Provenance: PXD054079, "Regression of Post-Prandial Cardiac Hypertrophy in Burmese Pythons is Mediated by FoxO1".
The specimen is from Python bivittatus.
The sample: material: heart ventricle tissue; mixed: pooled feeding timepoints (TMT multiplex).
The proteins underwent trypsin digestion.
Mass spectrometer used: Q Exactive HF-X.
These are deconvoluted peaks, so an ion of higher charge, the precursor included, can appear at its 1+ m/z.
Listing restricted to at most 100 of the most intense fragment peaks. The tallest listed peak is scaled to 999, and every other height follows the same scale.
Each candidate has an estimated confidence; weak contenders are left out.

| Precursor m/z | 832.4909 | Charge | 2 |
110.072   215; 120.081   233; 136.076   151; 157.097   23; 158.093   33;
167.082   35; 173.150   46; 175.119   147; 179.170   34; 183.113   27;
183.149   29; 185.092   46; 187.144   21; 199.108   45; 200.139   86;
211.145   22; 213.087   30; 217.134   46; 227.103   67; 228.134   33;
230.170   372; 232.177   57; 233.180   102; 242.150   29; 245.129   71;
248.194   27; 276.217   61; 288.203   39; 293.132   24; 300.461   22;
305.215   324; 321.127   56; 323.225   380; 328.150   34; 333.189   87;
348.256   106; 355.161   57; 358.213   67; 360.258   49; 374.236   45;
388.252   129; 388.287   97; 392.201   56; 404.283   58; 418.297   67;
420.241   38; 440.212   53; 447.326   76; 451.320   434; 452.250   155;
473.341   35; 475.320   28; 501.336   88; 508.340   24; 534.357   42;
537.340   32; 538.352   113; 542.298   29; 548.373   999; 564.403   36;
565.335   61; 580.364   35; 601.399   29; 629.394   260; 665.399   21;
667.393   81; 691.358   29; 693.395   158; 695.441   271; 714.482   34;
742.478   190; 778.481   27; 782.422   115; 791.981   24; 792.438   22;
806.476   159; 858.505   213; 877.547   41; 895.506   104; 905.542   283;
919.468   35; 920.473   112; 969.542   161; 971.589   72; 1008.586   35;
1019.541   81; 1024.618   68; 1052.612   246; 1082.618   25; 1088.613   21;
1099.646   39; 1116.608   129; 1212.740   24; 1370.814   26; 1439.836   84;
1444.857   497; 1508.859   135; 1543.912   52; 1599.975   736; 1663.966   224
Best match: [TMTpro]-M[Oxidation]IQIYFPK[TMTpro]
ID confidence: 0.99
PTMs: a TMTpro tag on the N-terminus, oxidation on M1 and a TMTpro tag on K8 | Molecular formula: C67[13C]14H128N12[15N]4O18S | Monoisotopic mass: 1662.9664 Da | Mass error: +0.5 ppm | Bonds covered: 7 of 7 | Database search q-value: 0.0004 | Source protein: 28S ribosomal protein S22, mitochondrial isoform X1 (MRPS22, A0A9F2QVY7) | Position in protein: 173-180 | Protein's organism: Python bivittatus
Interpreted peaks: imm. F (120.08), imm. Y (136.08), tag ion (305.22), y1 (451.32), b1 (452.25), b2-CH4SO (501.34), a2 (537.34), y2 (548.37), b2 (565.34), b3-CH4SO (629.39), a3 (665.40), b3 (693.40), y3 (695.44), b4-CH4SO (742.48), a4 (778.48), b4 (806.48), y4 (858.51), b5-CH4SO (905.54), b5 (969.54), y5 (971.59), b6-CH4SO (1052.61), y6-NH3 (1082.62), a6 (1088.61), y6 (1099.65), b6 (1116.61), y7 (1212.74), precursor (1663.97)